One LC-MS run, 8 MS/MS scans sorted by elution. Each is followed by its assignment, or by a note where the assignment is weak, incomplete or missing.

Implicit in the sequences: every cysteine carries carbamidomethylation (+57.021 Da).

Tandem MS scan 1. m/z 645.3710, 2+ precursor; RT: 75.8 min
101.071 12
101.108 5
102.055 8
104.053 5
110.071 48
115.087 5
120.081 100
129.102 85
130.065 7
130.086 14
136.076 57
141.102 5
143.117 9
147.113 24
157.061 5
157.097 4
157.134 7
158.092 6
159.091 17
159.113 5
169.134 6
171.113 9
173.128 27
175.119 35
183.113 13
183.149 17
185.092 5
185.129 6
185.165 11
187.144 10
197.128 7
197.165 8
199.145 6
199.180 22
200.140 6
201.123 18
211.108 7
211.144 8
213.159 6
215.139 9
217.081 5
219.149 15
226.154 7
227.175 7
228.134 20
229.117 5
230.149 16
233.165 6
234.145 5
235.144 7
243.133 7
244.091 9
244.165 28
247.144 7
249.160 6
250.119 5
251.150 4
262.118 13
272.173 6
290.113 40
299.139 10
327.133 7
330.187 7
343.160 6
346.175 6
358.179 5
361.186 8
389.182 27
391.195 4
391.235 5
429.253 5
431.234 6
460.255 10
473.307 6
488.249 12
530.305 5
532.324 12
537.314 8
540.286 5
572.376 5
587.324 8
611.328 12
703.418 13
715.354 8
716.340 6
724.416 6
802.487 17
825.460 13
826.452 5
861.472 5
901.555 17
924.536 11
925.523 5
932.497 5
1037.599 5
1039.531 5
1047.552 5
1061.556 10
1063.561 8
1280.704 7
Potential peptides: {"(+27.99)-NFVVVMVTKPK": "fairly high, 85%"}
Chemical formula: C60H100N14O15S | Theoretical neutral mass: 1288.7213 Da | Mass error: +4.7 ppm | Share of listed intensity explained: 38% | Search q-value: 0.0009
Peak identities:
imm(K) 101.108
imm(M) 104.053
imm(F) 120.081
y1-H2O 129.102
y1-NH3 130.086
y1 147.113
y2-H2O 226.154
y2 244.165
a2 262.118
b2 290.113
internal-VVM 330.187
a3 361.186
b3 389.182
internal-VVVM 429.253
internal-VMVT 431.234
a4 460.255
y4 473.307
b4 488.249
y5 572.376
b5 587.324
y6 703.418
y7 802.487
y8 901.555

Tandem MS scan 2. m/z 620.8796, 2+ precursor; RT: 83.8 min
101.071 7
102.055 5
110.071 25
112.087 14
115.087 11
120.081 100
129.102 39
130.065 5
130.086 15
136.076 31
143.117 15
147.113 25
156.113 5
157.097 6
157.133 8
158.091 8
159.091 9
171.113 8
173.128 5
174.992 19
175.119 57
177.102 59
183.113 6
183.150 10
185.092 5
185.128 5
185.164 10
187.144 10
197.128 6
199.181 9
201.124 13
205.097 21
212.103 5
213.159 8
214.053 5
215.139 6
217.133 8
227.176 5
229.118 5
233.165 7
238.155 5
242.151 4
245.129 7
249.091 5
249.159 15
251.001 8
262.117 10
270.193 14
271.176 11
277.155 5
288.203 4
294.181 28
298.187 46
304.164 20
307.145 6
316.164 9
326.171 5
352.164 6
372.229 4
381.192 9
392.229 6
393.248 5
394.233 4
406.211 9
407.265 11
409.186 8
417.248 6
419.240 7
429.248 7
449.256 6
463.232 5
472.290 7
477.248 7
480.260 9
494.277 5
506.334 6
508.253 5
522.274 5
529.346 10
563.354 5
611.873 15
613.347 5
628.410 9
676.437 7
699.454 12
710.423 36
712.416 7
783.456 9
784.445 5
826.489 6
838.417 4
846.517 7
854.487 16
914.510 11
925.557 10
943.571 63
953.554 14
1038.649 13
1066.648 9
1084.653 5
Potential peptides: {"(+27.99)-IRPFAVAAVLR": "medium, 65%"}
Peak identities:
imm(R-NH3) 112.087
imm(F) 120.081
y1-NH3 158.091
y1 175.119
internal-AVA 242.151
a2 270.193
y2-NH3 271.176
y2 288.203
b2 298.187
internal-PFA 316.164
b7++ 392.229
b8-NH3++ 419.240
y9++ 472.290
y5 529.346
prec-H2O++ 611.873
b5 613.347
y6 628.410
y7 699.454
b6 712.416
b7 783.456
a8 826.489
y8 846.517
b8 854.487
a9 925.557
y9 943.571
b9 953.554
a10 1038.649
b10 1066.648

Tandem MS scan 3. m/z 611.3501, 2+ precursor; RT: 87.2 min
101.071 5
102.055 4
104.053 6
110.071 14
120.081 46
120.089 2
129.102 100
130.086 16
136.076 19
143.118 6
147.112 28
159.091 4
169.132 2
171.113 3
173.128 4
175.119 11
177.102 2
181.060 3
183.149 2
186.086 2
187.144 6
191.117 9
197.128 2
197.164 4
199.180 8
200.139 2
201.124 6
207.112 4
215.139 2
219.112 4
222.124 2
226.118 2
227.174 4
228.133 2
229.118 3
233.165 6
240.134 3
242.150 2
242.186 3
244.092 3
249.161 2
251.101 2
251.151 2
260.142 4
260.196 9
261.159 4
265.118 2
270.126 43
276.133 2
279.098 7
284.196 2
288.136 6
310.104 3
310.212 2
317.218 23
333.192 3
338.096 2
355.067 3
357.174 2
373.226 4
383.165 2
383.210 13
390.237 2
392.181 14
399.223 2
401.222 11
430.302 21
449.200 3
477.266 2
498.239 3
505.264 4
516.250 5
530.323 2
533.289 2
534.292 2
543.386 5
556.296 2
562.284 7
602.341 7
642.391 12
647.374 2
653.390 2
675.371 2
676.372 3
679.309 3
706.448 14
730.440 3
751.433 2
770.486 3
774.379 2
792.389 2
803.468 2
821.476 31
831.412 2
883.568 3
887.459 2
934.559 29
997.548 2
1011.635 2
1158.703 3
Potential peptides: {"(+27.99)-MKLDYILGLK": "fairly high, 90%"}
Chemical formula: C57H96N12O15S | Theoretical neutral mass: 1220.6839 Da | Mass error: +1.4 ppm | Share of listed intensity explained: 66% | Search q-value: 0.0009
Peak identities:
imm(M) 104.053
y1-H2O 129.102
y1-NH3 130.086
imm(Y) 136.076
internal-LG-CO 143.118
y1 147.112
internal-LG 171.113
internal-IL-CO 199.180
internal-LD-CO 201.124
internal-IL 227.174
internal-LD 229.118
y2-H2O 242.186
internal-DY-CO 251.101
a2 260.142
y2 260.196
b2-H2O 270.126
internal-DY 279.098
internal-ILG 284.196
b2 288.136
y3 317.218
a3 373.226
b3-H2O 383.210
internal-YIL 390.237
internal-LDY 392.181
b3 401.222
y4 430.302
b4-H2O 498.239
internal-LDYI 505.264
b4 516.250
y5 543.386
prec-H2O++ 602.341
b5 679.309
y6 706.448
b6-H2O 774.379
b6 792.389
y7-H2O 803.468
y7 821.476
b7-H2O 887.459
y8 934.559

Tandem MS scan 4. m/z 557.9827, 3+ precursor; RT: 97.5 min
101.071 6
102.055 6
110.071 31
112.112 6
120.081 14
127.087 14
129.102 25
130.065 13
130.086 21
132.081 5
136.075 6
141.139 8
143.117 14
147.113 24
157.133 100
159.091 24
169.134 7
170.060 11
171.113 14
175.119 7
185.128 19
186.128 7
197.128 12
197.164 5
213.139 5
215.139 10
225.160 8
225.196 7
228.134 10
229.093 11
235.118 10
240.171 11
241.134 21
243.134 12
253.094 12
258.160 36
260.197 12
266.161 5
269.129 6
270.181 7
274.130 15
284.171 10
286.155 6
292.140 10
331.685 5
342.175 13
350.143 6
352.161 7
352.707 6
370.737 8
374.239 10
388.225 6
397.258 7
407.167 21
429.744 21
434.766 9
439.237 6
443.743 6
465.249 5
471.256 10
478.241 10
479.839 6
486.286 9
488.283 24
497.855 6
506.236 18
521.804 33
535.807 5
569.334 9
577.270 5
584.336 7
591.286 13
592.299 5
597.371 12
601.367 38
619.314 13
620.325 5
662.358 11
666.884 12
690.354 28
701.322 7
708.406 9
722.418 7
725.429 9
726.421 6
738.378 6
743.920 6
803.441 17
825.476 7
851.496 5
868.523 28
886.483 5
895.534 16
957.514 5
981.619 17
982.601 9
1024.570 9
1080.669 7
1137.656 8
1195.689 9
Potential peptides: not identified

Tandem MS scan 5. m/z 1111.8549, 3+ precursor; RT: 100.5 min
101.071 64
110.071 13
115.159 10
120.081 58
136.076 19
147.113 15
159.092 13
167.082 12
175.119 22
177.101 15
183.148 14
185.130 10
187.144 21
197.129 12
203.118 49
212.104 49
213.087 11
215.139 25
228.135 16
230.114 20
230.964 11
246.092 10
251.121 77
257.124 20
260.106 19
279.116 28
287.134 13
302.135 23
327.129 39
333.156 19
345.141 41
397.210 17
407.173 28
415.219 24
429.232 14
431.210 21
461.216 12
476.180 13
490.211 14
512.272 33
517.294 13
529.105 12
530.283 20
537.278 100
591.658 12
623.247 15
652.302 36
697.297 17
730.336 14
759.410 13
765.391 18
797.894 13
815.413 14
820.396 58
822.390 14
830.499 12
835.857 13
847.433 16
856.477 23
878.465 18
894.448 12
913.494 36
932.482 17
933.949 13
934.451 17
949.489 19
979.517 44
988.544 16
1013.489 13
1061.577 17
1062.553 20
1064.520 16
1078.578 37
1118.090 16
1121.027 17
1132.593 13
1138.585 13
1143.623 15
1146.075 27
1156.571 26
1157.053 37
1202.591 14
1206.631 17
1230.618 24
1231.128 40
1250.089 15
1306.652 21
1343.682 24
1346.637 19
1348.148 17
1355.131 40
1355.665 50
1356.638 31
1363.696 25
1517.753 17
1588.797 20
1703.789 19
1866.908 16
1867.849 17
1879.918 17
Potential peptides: {"FMQTDPNWAN(+0.98)FLYDASSHQVTLLDFGASR isolated at M+1": "low, 55%", "FMQTDPNWANFLYDASSHQVTLLDFGASR isolated at M+2": "very low, 25%", "FMQTDPN(+0.98)WANFLYDASSHQVTLLDFGASR isolated at M+1": "very low, 5%"}
Peak identities, taking the likeliest candidate:
imm(Q) 101.071
imm(H) 110.071
imm(F) 120.081
imm(Y) 136.076
imm(W) 159.092
y1 175.119
a2 251.121
b2 279.116
internal-DPN 327.129
internal-QTD 345.141
b3 407.173
internal-MQTD 476.180
b4-H2O 490.211
y5 537.278
b5 623.247
y6 652.302
y7 765.391
y8 878.465
y17++ 933.949
y17++ 13C 934.451
y9 979.517
y10-NH3 1061.577
y10 1078.578
y21++ 1157.053
y11 1206.631
y22++ 1250.089
y12 1343.682
y24-H2O++ 1346.637
y24++ 1355.665
y14 1517.753
y15 1588.797
y17 1866.908

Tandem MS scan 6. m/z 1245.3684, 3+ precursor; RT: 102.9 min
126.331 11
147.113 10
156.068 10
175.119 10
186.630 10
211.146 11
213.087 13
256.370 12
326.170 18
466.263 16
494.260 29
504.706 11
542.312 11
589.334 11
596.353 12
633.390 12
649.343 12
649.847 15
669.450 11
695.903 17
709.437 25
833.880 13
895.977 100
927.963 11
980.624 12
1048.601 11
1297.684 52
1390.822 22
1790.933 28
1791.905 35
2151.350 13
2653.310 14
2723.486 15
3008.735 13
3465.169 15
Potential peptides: {"VLFHVLPLEAGLTPDILIPPEGIPGSAQQVIQVDR isolated at M+2": "low, 60%"}
Peak identities:
y1 175.119
internal-PD 213.087
internal-PDI 326.170
internal-PPEGI 494.260
b5 596.353
y12++ 649.343
y12++ 13C 649.847
b13++ 695.903
b6 709.437
y17++ 895.977
b9 1048.601
y12 1297.684
b13 1390.822
y17 1790.933

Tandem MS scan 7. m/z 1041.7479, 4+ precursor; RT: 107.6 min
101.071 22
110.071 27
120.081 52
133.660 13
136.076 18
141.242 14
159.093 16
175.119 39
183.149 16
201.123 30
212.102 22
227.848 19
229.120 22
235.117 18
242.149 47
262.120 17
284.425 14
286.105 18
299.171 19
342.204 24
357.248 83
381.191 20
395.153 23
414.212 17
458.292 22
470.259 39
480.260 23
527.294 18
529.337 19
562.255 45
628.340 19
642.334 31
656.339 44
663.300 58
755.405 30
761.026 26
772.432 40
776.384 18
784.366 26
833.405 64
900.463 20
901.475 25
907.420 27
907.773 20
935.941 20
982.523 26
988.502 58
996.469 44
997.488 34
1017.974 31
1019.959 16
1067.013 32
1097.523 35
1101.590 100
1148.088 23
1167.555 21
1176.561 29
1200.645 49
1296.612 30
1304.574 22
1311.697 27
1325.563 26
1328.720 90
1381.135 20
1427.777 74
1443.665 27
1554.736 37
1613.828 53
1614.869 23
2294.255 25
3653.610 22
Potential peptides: {"CPHPLTFDVNNPLHLDYVM(+15.99)AAANLFAQTYGLTGSQDR isolated at M+1": "low, 45%", "CPHPLTFDVNNPLHLDYVM(+15.99)AAAN(+0.98)LFAQTYGLTGSQDR": "very low, 35%"}
Peak identities, taking the likeliest candidate:
imm(Q) 101.071
imm(H) 110.071
imm(F) 120.081
imm(Y) 136.076
y1 175.119
internal-ANL 299.171
b3 395.153
y5 562.255
y6 663.300
y7 776.384
b20+++ 784.366
y8 833.405
b24+++ 907.420
b16++ 935.941
y9 996.469
b18++ 1067.013
y10 1097.523
b31+++ 1167.555
y12 1296.612
y13 1443.665

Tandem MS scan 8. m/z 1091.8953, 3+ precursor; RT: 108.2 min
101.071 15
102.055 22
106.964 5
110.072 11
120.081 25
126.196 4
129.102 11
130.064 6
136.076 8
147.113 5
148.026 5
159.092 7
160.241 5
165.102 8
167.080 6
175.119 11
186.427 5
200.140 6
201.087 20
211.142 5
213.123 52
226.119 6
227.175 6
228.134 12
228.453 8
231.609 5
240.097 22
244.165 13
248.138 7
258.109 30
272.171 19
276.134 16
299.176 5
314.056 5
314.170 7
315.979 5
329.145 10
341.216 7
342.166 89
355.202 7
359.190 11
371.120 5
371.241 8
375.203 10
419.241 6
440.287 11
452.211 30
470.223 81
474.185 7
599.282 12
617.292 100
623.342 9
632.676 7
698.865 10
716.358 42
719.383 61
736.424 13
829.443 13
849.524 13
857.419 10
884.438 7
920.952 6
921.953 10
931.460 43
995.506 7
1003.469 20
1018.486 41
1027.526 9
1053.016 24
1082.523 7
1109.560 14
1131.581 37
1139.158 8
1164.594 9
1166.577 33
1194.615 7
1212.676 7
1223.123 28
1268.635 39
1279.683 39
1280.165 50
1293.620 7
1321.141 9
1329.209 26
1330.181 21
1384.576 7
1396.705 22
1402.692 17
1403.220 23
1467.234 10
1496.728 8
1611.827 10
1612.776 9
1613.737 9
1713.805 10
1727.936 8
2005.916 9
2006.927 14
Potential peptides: {"(+27.99)-LAEQFVLLNLVYETTDKHLSPDGQYVPR": "fairly high, 90%"}
Chemical formula: C149H229N37O46 | Theoretical neutral mass: 3272.6717 Da | Mass error: -2.3 ppm | Share of listed intensity explained: 67% | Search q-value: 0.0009
Peak identities:
imm(Q) 101.071
imm(E) 102.055
imm(H) 110.072
imm(F) 120.081
imm(Y) 136.076
y1 175.119
internal-LN-CO 200.140
internal-AE 201.087
b2 213.123
internal-LL 227.175
internal-LN 228.134
internal-EQ-H2O 240.097
internal-QF-CO 248.138
internal-EQ 258.109
y2 272.171
internal-QF 276.134
a3 314.170
internal-AEQ 329.145
internal-LLN 341.216
b3 342.166
y3 371.241
internal-QFV 375.203
internal-VLLN 440.287
b4-H2O 452.211
b4 470.223
b5-H2O 599.282
b5 617.292
y12++ 698.865
b6 716.358
y6 719.383
b7 829.443
y15++ 857.419
y16++ 921.953
y8 931.460
y17++ 1003.469
y9 1018.486
y18++ 1053.016
y19++ 1109.560
y10 1131.581
y20++ 1166.577
y21++ 1223.123
y11 1268.635
y23++ 1329.209

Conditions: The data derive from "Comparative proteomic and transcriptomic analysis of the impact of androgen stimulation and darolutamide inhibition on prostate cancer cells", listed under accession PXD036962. Organism: Homo sapiens. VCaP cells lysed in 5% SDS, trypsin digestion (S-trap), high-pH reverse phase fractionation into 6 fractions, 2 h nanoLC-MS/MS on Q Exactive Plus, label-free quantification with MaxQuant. Proteins were cut into peptides with trypsin. For these measurements the instrument was Q Exactive Plus and fragmentation was done by HCD.